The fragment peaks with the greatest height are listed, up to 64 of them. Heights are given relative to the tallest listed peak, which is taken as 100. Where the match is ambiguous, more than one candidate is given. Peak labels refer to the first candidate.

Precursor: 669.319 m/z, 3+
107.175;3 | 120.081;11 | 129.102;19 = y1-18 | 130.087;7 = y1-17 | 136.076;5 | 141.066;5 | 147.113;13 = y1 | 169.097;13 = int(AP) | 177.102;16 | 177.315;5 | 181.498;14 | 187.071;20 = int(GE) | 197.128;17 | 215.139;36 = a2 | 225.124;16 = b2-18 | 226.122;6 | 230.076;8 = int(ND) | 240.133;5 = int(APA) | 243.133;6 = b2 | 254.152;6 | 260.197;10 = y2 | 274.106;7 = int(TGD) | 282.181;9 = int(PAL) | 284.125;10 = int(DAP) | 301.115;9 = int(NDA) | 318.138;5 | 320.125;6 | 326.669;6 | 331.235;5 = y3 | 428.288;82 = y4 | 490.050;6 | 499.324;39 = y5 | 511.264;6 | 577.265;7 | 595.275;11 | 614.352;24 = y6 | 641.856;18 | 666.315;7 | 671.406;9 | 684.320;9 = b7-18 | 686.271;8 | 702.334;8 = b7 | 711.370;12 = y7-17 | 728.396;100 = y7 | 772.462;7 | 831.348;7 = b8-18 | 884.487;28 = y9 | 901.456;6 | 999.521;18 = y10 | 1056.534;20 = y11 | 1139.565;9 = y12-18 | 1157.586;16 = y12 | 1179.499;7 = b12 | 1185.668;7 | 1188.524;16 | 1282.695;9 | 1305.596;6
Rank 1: ELGETTAM(+15.99)TGDGVNDAPALK
Conf.: 99%
Could also be: none found
Elemental formula: C82H136N22O34S | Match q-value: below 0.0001 | Measured neutral mass: 2004.935 Da

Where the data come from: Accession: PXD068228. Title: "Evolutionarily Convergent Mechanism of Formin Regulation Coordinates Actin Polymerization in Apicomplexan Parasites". Source organism: Toxoplasma gondii ME49. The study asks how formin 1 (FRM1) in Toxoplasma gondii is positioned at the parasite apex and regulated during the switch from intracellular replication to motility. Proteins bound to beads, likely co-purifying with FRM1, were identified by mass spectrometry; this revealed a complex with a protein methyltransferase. Conditions of this sample: strain: ME49; extract: in-gel tryptic digest. Protease used: trypsin. Acquisition instrument: Orbitrap Eclipse.